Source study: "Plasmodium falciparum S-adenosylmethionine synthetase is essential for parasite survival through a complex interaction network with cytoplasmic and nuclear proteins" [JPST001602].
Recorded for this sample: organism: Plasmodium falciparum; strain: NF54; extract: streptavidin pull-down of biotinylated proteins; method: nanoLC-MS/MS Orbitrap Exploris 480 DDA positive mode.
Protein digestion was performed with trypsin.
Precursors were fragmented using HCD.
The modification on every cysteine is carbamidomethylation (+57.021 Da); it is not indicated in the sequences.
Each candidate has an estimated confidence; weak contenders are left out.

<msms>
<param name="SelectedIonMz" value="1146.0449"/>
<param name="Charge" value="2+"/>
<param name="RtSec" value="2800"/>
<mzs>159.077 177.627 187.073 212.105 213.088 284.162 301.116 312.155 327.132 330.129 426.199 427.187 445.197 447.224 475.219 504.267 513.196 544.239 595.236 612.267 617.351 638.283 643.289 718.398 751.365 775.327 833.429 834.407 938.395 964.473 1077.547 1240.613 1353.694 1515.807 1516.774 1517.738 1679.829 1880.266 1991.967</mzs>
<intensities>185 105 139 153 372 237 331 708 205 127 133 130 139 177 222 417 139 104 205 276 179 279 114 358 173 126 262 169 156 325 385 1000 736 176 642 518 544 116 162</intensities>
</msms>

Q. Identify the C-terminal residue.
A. Residue: lysine (K).

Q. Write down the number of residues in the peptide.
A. Peptide length = 19 residues.

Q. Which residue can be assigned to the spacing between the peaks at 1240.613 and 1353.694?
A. With a residue mass of 113.084, leucine or isoleucine (L/I) matches the gap of 113.081.

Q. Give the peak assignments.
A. {"159.077": "a2+", "187.073": "b2+", "212.105": "NP internal", "213.088": "PD internal", "301.116": "b3+", "312.155": "PDV internal", "327.132": "NPD internal", "426.199": "NPDV internal", "445.197": "DTLD internal", "475.219": "PDVY internal", "504.267": "y4+", "513.196": "b5+", "595.236": "b6-NH3+", "612.267": "b6+", "617.351": "y5+", "638.283": "PDVYY internal", "718.398": "y6+", "751.365": "PDVYYI internal", "775.327": "b7+", "833.429": "y7+", "938.395": "b8+", "964.473": "y8+", "1077.547": "y9+", "1240.613": "y10+", "1353.694": "y11+", "1516.774": "y12+", "1679.829": "y13+"}

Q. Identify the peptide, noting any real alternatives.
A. DANPDVYYIYLMDTLDIEK
Certainty: firm

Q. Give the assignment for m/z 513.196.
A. Peak at m/z 513.196, assigned b5+: the first 5 residues (DANPD), charge 1+.

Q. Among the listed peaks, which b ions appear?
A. b2, b3, b5, b6, b7 and b8.

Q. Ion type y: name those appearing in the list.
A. y4, y5, y6, y7, y8, y9, y10, y11, y12 and y13.

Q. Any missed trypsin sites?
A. No missed cleavages.